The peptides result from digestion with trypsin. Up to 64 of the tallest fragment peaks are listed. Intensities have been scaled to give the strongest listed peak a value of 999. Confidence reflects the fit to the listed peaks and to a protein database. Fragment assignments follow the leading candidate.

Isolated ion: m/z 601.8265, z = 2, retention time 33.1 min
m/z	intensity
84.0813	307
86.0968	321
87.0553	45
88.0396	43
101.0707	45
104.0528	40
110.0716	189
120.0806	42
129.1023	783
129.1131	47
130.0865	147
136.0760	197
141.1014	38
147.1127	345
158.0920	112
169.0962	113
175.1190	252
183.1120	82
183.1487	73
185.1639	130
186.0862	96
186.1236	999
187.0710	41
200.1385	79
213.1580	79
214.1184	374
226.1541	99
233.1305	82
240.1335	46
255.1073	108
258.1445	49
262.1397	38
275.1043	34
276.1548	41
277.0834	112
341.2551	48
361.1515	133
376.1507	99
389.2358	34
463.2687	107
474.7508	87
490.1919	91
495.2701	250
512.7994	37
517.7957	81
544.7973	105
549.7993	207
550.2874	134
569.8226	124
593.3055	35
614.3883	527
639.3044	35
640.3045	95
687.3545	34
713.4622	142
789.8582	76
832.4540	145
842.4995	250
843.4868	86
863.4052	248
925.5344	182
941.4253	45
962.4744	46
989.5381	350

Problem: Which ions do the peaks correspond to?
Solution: immonium K-NH3 (84.08), immonium L/I (86.10), a1 (87.06), immonium M (104.05), y1-H2O (129.10), y1-NH3 (130.09), y1 (147.11), a2 (186.12), b2 (214.12), int. PK (226.15), y2-H2O (258.14), y2 (276.15), int. M(ox)E (277.08), b3 (361.15), int. VM(ox)E (376.15), y3 (389.24), y8-CH4SO++ (463.27), b4 (490.19), y8++ (495.27), y9++ (544.80), precursor-CH4SO++ (569.82), precursor-NH3++ (593.31), y5 (614.39), y6 (713.46), y7 (842.50), y8-CH4SO (925.53), y8 (989.54)

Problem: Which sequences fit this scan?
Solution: NVM(ox)EVPKLEK, 99%